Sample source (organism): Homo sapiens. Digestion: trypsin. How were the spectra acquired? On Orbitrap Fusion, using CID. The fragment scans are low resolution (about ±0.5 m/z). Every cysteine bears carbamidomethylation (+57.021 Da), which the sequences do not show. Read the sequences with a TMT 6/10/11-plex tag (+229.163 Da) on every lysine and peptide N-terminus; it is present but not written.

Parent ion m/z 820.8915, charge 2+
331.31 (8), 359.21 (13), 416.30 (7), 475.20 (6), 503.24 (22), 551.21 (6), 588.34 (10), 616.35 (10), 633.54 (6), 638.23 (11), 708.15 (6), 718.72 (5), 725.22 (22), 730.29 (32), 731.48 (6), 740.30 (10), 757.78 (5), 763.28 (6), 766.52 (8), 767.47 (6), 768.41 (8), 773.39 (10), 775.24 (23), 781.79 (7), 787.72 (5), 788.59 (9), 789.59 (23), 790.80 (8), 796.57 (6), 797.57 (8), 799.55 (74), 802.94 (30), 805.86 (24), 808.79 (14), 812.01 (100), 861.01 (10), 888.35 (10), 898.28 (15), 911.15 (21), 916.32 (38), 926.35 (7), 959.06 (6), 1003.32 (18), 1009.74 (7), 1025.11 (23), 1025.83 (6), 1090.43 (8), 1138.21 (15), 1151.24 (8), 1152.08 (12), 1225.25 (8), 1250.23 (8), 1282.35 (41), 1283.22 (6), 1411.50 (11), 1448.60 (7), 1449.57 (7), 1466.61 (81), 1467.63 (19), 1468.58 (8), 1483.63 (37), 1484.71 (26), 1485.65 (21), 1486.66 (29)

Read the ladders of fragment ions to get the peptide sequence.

Precursor at m/z 820.8915 and 2+, hence neutral mass 1639.768 Da.

y series from the C-terminal end, starting value H2O + H+ (19.018):
y? 551.21: +532.19 = an unassigned stretch
y? 638.23: +87.02 = S
y? 725.22: +86.99 = S
y? 911.15: +185.93 = a gap that may be W, or A + D, or E + G, or S + V (this step gives no order)
y? 1025.11: +113.96 = N
y? 1138.21: +113.10 = L/I
y? 1225.25: +87.04 = S
y? 1282.35: +57.10 = G
From the last y ion up to MH+: 358.43 = E with the terminal +229.16

Here is the b series, read from the N-terminus and starting from a proton (1.007):
b1 359.21: +358.20 = E with the terminal +229.16
b2 416.30: +57.09 = G
b3 503.24: +86.94 = S
b4 616.35: +113.11 = L/I
b5 730.29: +113.94 = N
b? 916.32: +186.03 = a gap that may be W, or A + D, or E + G, or S + V (this step gives no order)
b? 1003.32: +87.00 = S
b? 1090.43: +87.11 = S
b? 1250.23: +159.80 = C(+57.02)
b? 1466.61: +216.38 = a gap that may be D + T, or E + S (this step gives no order)
Delta mass, final b ion to full peptide (MH+ minus water): 156.16 = R

Combined: EGSLN[186.03 Da]SSC[216.38 Da]R. These steps give only the mass of each gap. Mass does not tell L from I, so L stands for either.

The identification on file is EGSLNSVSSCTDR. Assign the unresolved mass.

- SV: calculated 186.100, observed 186.03
- TD: calculated 216.075, observed 216.38
Whole peptide: calculated 1639.767 Da, measured 1639.768.

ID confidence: confident
Fragment matches: 551.21 is y4 | 638.23 is y5 | 725.22 is y6 | 911.15 is y8 | 1025.11 is y9 | 1138.21 is y10 | 1225.25 is y11 | 1282.35 is y12 | 359.21 is b1 | 416.30 is b2 | 503.24 is b3 | 616.35 is b4 | 730.29 is b5 | 916.32 is b7 | 1003.32 is b8 | 1090.43 is b9 | 1250.23 is b10 | 1466.61 is b12 | 708.15 is y6-17 | 898.28 is b7-18 | 1448.60 is b12-18 | 475.20 is a3 | 588.34 is a4 | 888.35 is a7 | 812.01 is precursor-18^2 | 731.48 is b5 13C | 1283.22 is y12 13C | 1467.63 is b12 13C